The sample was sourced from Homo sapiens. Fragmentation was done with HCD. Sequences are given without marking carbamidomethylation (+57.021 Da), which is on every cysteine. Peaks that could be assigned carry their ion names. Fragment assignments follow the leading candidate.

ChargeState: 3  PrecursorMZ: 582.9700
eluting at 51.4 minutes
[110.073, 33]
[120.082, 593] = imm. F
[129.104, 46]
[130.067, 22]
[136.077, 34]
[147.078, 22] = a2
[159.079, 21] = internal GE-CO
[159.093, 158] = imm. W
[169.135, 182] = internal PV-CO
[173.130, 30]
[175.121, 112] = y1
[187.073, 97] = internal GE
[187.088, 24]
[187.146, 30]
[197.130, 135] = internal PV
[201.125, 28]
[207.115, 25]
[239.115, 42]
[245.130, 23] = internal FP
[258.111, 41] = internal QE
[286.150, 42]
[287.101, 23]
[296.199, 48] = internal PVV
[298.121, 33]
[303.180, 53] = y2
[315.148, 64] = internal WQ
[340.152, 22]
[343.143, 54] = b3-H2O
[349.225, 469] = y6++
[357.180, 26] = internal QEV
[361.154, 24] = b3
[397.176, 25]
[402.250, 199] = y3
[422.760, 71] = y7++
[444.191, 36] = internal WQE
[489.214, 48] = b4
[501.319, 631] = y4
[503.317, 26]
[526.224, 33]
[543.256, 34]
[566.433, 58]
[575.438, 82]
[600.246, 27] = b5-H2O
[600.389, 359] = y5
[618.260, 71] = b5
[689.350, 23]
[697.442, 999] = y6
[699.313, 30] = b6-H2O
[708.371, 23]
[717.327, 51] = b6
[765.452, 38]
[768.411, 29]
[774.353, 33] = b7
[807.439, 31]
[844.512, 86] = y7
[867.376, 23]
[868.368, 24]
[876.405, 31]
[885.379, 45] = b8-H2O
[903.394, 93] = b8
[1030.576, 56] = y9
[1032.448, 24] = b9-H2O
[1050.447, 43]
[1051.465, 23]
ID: SSWQEVGEFPVVVQR
How sure: 0.99
PTMs: none; Chemical formula: C79H119N21O24; Calculated monoisotopic mass: 1745.8737 Da; Backbone bonds with an ion: 12 of 14; Precursor neutral mass: 1745.888 Da